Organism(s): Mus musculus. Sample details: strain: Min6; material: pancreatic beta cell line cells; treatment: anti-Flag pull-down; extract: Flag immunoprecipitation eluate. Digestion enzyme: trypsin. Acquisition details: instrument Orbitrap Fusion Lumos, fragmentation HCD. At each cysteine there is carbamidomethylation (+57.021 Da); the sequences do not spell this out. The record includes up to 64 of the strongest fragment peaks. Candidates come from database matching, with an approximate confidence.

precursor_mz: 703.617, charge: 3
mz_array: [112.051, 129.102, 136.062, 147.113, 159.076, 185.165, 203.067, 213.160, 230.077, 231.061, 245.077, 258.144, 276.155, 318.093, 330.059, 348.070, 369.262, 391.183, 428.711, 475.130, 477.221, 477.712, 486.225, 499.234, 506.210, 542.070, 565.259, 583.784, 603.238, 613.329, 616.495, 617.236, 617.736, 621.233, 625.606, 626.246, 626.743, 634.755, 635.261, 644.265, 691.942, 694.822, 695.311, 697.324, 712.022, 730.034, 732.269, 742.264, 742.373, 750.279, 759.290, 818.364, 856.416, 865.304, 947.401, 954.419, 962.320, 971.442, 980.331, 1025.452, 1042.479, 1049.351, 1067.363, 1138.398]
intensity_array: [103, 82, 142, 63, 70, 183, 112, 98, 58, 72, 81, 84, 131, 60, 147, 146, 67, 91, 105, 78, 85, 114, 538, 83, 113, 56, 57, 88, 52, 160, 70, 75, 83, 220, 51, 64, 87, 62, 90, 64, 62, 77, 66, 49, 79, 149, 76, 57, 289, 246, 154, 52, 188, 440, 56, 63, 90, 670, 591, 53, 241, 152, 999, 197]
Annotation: [(147.113, "y1"), (276.155, "y2"), (391.183, "y3"), (506.210, "y4"), (621.233, "y5"), (750.279, "y6"), (865.304, "y7"), (980.331, "y8"), (1067.363, "y9"), (1138.398, "y10"), (213.160, "b2"), (369.262, "b3"), (613.329, "b5"), (742.373, "b6"), (856.416, "b7"), (428.711, "b7++"), (971.442, "b8"), (486.225, "b8++"), (1042.479, "b9"), (565.259, "b10++"), (129.102, "y1-H2O"), (258.144, "y2-H2O"), (732.269, "y6-H2O"), (962.320, "y8-H2O"), (1049.351, "y9-H2O"), (954.419, "b8-NH3"), (477.221, "b8-H2O++"), (477.712, "b8-NH3++"), (1025.452, "b9-NH3"), (185.165, "a2"), (159.076, "AS internal"), (203.067, "SD internal"), (230.077, "ND internal"), (231.061, "DD internal"), (245.077, "ED internal"), (318.093, "SDD internal"), (475.130, "DDED internal")]
First choice: LVREDENDASDDEDDDEK
Est. probability: 99%
Mods: none
Explained intensity: 76%
Protein match: PAX3- and PAX7-binding protein 1 (Paxbp1, P58501)
Observed mass: 2107.829 Da
Order taken from the database: L1-V2, E4-D5